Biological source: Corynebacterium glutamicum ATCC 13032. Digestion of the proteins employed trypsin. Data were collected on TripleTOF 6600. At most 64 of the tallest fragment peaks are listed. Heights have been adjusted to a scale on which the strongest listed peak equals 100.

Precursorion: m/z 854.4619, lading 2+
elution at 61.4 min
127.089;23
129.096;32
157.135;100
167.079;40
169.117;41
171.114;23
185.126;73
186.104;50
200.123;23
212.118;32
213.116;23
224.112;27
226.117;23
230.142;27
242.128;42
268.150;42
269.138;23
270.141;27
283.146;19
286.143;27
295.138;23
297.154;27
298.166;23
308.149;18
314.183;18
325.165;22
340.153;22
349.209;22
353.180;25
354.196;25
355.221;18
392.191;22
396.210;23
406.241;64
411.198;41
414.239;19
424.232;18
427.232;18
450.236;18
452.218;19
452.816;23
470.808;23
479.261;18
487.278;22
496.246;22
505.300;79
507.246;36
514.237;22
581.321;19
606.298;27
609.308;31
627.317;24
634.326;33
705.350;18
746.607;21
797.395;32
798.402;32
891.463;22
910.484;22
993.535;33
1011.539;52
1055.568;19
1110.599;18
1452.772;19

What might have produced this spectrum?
{"AIAGPSTVTIYEVGTTK": 0.99}

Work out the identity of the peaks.
157.135: a2+, 505.300: y5+, 185.126: b2+, 1011.539: y9+, 507.246: int(TIYE), 993.535: y9-H2O+, 797.395: y7+, 798.402: y7+ iso1, 226.117: int(AGP), 487.278: y5-H2O+, 349.209: y3+, 910.484: y8+, 1452.772: y14+, 1110.599: y10+, 479.261: b6-H2O+

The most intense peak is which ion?
The peak at m/z 157.135 is assigned to a2+, which represents the first 2 residues (AI), charge 1+, minus CO.

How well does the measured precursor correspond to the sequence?
Since the calculated m/z is 854.4618, the error works out to +0.1 ppm.

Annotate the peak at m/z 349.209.
m/z 349.209, ion y3+, the last 3 residues (TTK), charge 1+.